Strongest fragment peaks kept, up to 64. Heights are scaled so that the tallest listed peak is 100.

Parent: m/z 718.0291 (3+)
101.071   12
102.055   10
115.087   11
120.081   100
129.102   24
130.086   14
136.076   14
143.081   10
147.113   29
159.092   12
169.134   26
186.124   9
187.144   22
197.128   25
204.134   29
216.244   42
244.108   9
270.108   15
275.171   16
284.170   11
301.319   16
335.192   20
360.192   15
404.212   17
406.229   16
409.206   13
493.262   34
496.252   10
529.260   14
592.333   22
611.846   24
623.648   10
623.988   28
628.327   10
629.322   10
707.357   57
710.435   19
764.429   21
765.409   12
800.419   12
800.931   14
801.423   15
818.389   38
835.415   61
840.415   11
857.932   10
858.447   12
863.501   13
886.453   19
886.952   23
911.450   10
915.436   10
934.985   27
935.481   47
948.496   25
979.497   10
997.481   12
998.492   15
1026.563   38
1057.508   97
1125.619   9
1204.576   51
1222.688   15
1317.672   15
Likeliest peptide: AANVRVVCEDFLQDVSASTK
ID confidence: firm, 99%
Mods: none
Calculated mass: 2151.0630 Da
Precursor mass error: +1.1 ppm
Explained intensity: 49%
Bond coverage: 11 of 19
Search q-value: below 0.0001
Precursor neutral mass: 2151.065 Da
Order not shown by the fragments: N3-V7, C8-D10, S18-T19
Peak assignments: 101.071 -> immonium Q, 102.055 -> immonium E, 115.087 -> a2, 120.081 -> immonium F, 129.102 -> y1-H2O, 130.086 -> y1-NH3, 143.081 -> b2, 147.113 -> y1, 335.192 -> y3, 406.229 -> y4, 409.206 -> y8-H2O^2, 493.262 -> y5, 529.260 -> b10^2, 592.333 -> y6, 707.357 -> y7, 710.435 -> b7, 818.389 -> y8-NH3, 835.415 -> y8, 948.496 -> y9, 1057.508 -> b10, 1204.576 -> b11, 1317.672 -> b12
Further peaks fit a co-eluting peptide: TLPVYVSFVQVGK, 2+, precursor 718.91. Ions: 204.134 -> y2, 764.429 -> y7, 863.501 -> y8, 1026.563 -> y9, 1222.688 -> y11

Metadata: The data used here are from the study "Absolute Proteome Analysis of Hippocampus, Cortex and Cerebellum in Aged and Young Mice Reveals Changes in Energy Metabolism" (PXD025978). The sample comes from Mus musculus. Sample details: strain: C57BL/10J; extract: SDS lysate, MED FASP LysC and trypsin digest. enzyme=trypsin. The fragmentation method was HCD, and the measurements were made on Q Exactive HF.